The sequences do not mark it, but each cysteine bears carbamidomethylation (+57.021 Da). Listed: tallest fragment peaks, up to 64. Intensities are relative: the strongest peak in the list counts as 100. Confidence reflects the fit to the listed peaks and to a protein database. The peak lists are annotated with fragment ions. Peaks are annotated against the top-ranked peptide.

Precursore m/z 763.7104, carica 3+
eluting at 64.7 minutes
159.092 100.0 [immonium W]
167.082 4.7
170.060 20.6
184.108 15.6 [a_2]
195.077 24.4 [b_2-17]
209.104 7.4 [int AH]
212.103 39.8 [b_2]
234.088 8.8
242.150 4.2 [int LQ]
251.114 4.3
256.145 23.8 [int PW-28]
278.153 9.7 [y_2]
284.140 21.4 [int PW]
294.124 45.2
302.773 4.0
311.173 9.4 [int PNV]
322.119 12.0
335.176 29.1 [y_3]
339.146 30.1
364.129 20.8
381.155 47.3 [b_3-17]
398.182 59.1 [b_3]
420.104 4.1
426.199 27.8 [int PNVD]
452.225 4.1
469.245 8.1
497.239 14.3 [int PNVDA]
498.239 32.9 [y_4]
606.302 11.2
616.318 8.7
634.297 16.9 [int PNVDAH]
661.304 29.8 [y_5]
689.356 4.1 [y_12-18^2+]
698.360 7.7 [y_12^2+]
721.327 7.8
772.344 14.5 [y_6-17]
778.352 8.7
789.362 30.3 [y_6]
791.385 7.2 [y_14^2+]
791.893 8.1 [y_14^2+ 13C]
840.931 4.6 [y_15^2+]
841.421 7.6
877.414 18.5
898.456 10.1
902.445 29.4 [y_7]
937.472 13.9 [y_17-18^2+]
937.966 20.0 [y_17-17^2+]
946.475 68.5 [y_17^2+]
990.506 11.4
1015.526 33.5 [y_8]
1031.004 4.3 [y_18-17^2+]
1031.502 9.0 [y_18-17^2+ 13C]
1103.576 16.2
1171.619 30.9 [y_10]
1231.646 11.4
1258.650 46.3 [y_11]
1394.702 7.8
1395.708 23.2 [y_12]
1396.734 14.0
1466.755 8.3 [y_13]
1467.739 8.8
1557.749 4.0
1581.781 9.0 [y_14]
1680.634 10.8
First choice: NPWPNVDAHSGVLLQYYGMK
How sure: almost certain, 99%
Modified residues: none | Precursor error: +2.0 ppm | Share of listed intensity explained: 73% | Cleavages seen: 15 of 19 | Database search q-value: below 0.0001 | Precursor neutral mass: 2288.109 Da | Order not shown by the fragments: N1-P2, P4-N5, G11-V12, M19-K20

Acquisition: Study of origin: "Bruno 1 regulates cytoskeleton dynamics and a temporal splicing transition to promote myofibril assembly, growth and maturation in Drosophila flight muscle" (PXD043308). The sample was sourced from Drosophila melanogaster. The digestion used trypsin. Instrument: Q Exactive HF; fragmentation: HCD.